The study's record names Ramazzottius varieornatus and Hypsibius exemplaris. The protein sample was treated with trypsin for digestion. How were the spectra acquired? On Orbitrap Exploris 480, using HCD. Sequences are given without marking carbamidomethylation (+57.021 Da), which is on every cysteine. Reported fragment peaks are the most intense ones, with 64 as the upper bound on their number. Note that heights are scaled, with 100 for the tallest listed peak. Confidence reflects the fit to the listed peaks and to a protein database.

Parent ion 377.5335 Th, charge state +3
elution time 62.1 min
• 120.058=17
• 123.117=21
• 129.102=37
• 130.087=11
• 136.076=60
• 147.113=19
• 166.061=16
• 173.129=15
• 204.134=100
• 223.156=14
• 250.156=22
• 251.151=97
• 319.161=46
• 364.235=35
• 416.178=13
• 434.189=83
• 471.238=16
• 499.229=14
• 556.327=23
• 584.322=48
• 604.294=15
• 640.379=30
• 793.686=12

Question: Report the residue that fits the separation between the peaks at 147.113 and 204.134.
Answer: The residue matching the gap of 57.021 is glycine (G), residue mass 57.021.

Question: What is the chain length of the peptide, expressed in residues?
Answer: Its length is 10 residues.

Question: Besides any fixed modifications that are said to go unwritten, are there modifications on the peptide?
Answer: None to report.

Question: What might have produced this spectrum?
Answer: LHIYGLDDGK (99%)

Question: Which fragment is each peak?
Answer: y(1)-H2O at 129.102, y(1)-NH3 at 130.087, immonium Y at 136.076, y(1) at 147.113, y(2) at 204.134, a(2) at 223.156, b(2) at 251.151, y(3) at 319.161, b(3) at 364.235, y(4)-H2O at 416.178, y(4) at 434.189, int(HIYG) at 471.238, a(5) at 556.327, b(5) at 584.322, y(6) at 604.294

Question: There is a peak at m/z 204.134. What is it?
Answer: The ion observed at m/z 204.134 is y(2). It represents the last 2 residues (GK), charge 1+.

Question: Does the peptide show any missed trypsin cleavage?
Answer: Missed cleavages: none.

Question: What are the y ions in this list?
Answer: y1, y2, y3, y4 and y6.

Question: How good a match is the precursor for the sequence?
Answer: By calculation the m/z is 377.5329, which means an error of +1.7 ppm.